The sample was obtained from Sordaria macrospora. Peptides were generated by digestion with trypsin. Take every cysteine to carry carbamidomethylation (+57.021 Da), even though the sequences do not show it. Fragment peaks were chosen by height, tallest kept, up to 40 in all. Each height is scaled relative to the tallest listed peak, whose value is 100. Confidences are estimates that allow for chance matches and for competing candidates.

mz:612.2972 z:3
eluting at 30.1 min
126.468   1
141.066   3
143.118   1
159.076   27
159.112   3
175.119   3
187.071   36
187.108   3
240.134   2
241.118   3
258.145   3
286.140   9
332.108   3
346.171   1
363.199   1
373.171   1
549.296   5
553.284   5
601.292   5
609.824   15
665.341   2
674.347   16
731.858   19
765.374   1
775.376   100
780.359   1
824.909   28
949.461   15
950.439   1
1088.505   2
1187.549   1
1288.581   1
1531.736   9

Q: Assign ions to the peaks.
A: 775.376 -> y14++, 187.071 -> b2, 824.909 -> y15++, 159.076 -> a2, 731.858 -> y13++, 674.347 -> y12++, 949.461 -> y9, 609.824 -> y11++, 286.140 -> b3, 1531.736 -> y14-H2O, 549.296 -> y5, 553.284 -> y10++, 175.119 -> y1, 187.108 -> internal-VS, 159.112 -> internal-VS-CO, 332.108 -> internal-SDE, 258.145 -> a3, 665.341 -> y12-H2O++, 373.171 -> b4, 765.374 -> y7, 346.171 -> y3-NH3, 363.199 -> y3

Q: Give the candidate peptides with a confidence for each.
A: DAVSDEIRPSSESVTSR
Probability correct: 99%
Other possibilities: none in contention

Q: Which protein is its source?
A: RhoGAP group protein (SMACR_00863, A0A8S9A0X1), residues 420 to 436.

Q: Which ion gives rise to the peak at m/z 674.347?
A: The signal at m/z 674.347 is annotated y12++: the last 12 residues (EIRPSSESVTSR), charge 2+.